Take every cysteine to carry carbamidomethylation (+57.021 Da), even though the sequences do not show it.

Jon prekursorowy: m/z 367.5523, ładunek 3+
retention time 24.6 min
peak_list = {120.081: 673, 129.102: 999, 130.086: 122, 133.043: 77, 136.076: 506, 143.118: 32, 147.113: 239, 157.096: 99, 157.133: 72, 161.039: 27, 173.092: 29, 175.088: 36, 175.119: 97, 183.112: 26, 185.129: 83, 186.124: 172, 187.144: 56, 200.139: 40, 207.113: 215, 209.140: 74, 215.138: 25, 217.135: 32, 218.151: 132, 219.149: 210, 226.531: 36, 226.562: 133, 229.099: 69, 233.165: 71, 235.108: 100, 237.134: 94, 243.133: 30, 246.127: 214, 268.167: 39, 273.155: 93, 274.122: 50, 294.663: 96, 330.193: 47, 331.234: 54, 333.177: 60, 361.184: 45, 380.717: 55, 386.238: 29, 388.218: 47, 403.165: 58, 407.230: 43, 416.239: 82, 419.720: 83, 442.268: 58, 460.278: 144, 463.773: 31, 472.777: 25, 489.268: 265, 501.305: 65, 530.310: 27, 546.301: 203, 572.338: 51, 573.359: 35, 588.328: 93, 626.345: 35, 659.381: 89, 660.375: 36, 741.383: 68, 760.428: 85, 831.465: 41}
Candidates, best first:
1. GVIATIGKGER, probability 99%
PTMs: none
Chemical formula: C47H85N15O15
Theoretical neutral mass: 1099.6350 Da
Precursor mass error: +0.1 ppm
Matched intensity: 28%
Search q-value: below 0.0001
Observed mass: 1099.635 Da
Residues the ladder does not order: G1-V2, G7-K8, G9-E10
Fragment annotation:
  129.102 a2
  157.096 b2
  175.119 y1
  330.193 y6++
  361.184 y3
  380.717 y7++
  407.230 y8-H2O++
  416.239 y8++
  442.268 b5
  463.773 b10++
  472.777 y9++
  546.301 y5
  659.381 y6
  760.428 y7
  831.465 y8

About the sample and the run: Organism: Fervidobacterium pennivorans DSM 9078. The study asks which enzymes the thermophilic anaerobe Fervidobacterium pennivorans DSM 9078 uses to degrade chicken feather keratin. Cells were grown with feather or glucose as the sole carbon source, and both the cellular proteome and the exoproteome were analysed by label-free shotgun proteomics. Conditions of this sample: strain: DSM 9078; genome: CP003260. The peptides come from proteins digested with trypsin. Spectrometer: Orbitrap Exploris 480.